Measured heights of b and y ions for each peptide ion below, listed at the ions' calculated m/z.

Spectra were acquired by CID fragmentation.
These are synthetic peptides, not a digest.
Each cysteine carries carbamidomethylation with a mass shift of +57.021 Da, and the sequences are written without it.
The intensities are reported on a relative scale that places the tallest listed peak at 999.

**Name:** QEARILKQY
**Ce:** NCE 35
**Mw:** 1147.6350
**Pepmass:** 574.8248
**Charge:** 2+
mz	relative abundance	ion
182.081	80	y1
243.127	10	b4++
258.108	50	b2
276.163	20	y4++
299.669	10	b5++
310.140	150	y2
329.146	40	b3
332.705	20	y5++
356.211	20	b6++
420.259	130	b7++
438.235	180	y3
446.274	160	y7++
484.288	490	b8++
485.247	999	b4
510.795	130	y8++
551.319	130	y4
598.331	50	b5
664.403	40	y5
711.415	240	b6
820.504	30	y6
839.510	539	b7
891.541	90	y7
967.568	30	b8
1020.584	20	y8

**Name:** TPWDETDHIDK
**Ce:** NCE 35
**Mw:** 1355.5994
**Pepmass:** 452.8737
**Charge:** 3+
mz	relative abundance	ion
147.113	86	y1
199.108	185	b2
256.645	100	y4++
262.140	43	y2
314.158	14	y5++
364.682	100	y6++
375.224	86	y3
385.187	43	b3
429.204	114	y7++
486.717	171	y8++
491.699	71	b8++
500.214	100	b4
512.283	57	y4
548.241	29	b9++
579.757	999	y9++
605.754	357	b10++
627.310	86	y5
628.283	485	y10++
629.257	128	b5
728.357	43	y6
730.304	57	b6
845.331	43	b7
857.400	43	y7
972.427	43	y8

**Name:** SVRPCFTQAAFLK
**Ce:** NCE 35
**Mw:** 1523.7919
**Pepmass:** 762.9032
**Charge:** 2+
mz	relative abundance	ion
260.197	110	y2
343.209	120	b3
389.727	20	y7++
407.265	200	y3
478.302	120	y4
488.737	90	b8++
524.256	320	b9++
549.340	100	y5
559.774	889	b10++
591.802	80	y10++
600.292	30	b5
633.308	470	b11++
669.853	60	y11++
677.398	60	y6
689.850	150	b12++
719.387	90	y12++
747.361	230	b6
778.446	40	y7
848.408	80	b7
925.514	40	y8
976.467	160	b8
1047.504	260	b9
1085.545	20	y9
1118.541	969	b10
1182.598	410	y10
1265.609	999	b11
1378.694	689	b12

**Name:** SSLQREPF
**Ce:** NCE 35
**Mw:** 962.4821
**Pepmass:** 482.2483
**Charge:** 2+
mz	relative abundance	ion
166.086	80	y1
175.071	60	b2
263.139	849	y2
288.155	50	b3
338.674	20	y5++
351.182	10	b6++
392.182	60	y3
395.216	949	y6++
399.709	220	b7++
416.214	110	b4
438.732	70	y7++
548.283	380	y4
572.315	170	b5
676.341	490	y5
701.358	999	b6
789.425	170	y6
798.410	30	b7

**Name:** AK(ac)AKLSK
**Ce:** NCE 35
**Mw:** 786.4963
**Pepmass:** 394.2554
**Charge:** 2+
mz	relative abundance	ion
147.113	110	y1
234.145	120	y2
242.150	400	b2
313.187	160	b3
321.203	20	b6++
347.229	130	y3
358.737	250	y6++
441.282	40	b4
475.324	120	y4
546.361	999	y5
554.366	160	b5
641.398	290	b6
716.466	20	y6

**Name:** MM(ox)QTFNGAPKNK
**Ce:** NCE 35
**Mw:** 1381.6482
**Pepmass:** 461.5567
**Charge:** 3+
mz	relative abundance	ion
147.113	34	y1
243.655	85	y4++
261.156	34	y2
279.083	186	b2
307.685	169	y6++
364.706	68	y7++
389.251	51	y3
407.142	102	b3
438.240	102	y8++
486.303	542	y4
488.764	271	y9++
508.189	119	b4
552.793	999	y10++
557.341	51	y5
561.757	51	b10++
614.362	203	y6
618.779	102	b11++
626.311	542	y11++
655.258	51	b5
728.405	68	y7
769.301	17	b6
826.322	102	b7

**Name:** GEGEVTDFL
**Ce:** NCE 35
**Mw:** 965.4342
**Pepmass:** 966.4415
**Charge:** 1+
mz	relative abundance	ion
373.135	20	b4
472.204	80	b5
495.245	60	y4
573.251	70	b6
594.313	50	y5
688.278	310	b7
780.377	50	y7
835.347	999	b8

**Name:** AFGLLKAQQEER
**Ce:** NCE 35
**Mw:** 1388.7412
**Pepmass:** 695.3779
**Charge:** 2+
mz	relative abundance	ion
219.113	50	b2
276.134	220	b3
304.162	170	y2
389.218	160	b4
415.250	10	b8++
433.204	50	y3
444.730	80	y7++
501.272	130	y8++
502.302	150	b5
543.801	20	b10++
557.814	70	y9++
561.263	100	y4
586.325	400	y10++
630.397	40	b6
659.859	120	y11++
689.321	40	y5
701.434	40	b7
760.358	999	y6
829.493	50	b8
888.453	789	y7
957.552	30	b9
1001.537	380	y8
1086.594	120	b10
1114.621	20	y9
1171.643	70	y10
1215.637	50	b11

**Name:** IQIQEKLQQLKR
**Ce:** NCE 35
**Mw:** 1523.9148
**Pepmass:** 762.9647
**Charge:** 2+
mz	relative abundance	ion
242.150	120	b2
303.214	70	y2
355.234	70	b3
370.719	70	b6++
416.298	80	y3
427.261	10	b7++
457.301	40	y7++
483.293	40	b4
491.290	10	b8++
521.822	40	y8++
544.357	190	y4
555.319	30	b9++
585.851	90	y9++
612.335	130	b5
642.393	999	y10++
672.415	290	y5
675.909	30	b11++
706.423	270	y11++
740.430	170	b6
785.499	410	y6
853.514	120	b7
913.594	420	y7
981.573	90	b8
1042.637	340	y8
1109.631	80	b9
1170.695	240	y9
1222.715	90	b10
1283.779	230	y10
1350.810	200	b11

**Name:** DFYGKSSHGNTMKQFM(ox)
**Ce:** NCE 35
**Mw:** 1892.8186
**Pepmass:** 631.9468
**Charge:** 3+
mz	relative abundance	ion
263.103	120	b2
313.122	60	y2
349.661	20	b6++
426.166	40	b3
441.180	20	y3
461.706	70	b8++
483.187	40	b4
486.717	10	y8++
490.217	70	b9++
547.239	80	b10++
555.247	80	y9++
569.275	90	y4
597.762	70	b11++
598.763	50	y10++
611.282	460	b5
642.279	60	y11++
663.283	20	b12++
698.314	20	b6
700.316	130	y5
706.326	60	y12++
727.330	70	b13++
734.837	679	y13++
785.346	50	b7
791.359	100	b14++
801.363	130	y6
816.369	999	y14++
864.894	140	b15++
915.406	80	y7
922.405	40	b8
972.428	150	y8

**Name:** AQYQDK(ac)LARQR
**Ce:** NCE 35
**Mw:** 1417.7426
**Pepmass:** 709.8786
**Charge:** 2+
mz	relative abundance	ion
303.178	70	y2
363.166	30	b3
407.256	999	y6++
459.279	20	y3
464.770	50	y7++
480.743	10	b8++
528.799	30	y8++
530.316	30	y4
606.252	70	b5
610.331	120	y9++
643.400	30	y5
674.360	20	y10++
776.357	20	b6
813.505	220	y6
889.441	20	b7
928.532	20	y7
960.479	20	b8
1116.580	100	b9
1244.638	110	b10

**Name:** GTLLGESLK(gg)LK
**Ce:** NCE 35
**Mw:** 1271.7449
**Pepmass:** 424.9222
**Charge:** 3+
mz	relative abundance	ion
130.602	30	y2++
147.113	40	y1
159.076	110	b2
251.671	30	y3++
260.197	130	y2
272.160	80	b3
308.213	30	y4++
351.729	110	y5++
385.245	230	b4
416.250	30	y6++
444.761	859	y7++
501.303	879	y8++
502.335	240	y3
507.285	20	b9++
557.845	999	y9++
571.309	80	b6
615.419	30	y4
658.341	20	b7
702.451	50	y5
888.515	20	y7

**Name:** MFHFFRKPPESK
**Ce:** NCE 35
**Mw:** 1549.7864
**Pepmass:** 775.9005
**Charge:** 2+
mz	relative abundance	ion
234.145	49	y2
416.175	262	b3
433.710	82	b6++
460.240	115	y4
546.284	49	b8++
557.293	672	y5
563.244	82	b4
568.317	49	y9++
594.810	33	b9++
636.846	573	y10++
659.332	508	b10++
685.388	180	y6
702.848	344	b11++
710.312	180	b5
841.489	98	y7
866.413	180	b6
988.557	197	y8
994.508	999	b7
1091.561	65	b8
1135.626	213	y9
1272.685	16	y10
1317.656	98	b10
1404.688	33	b11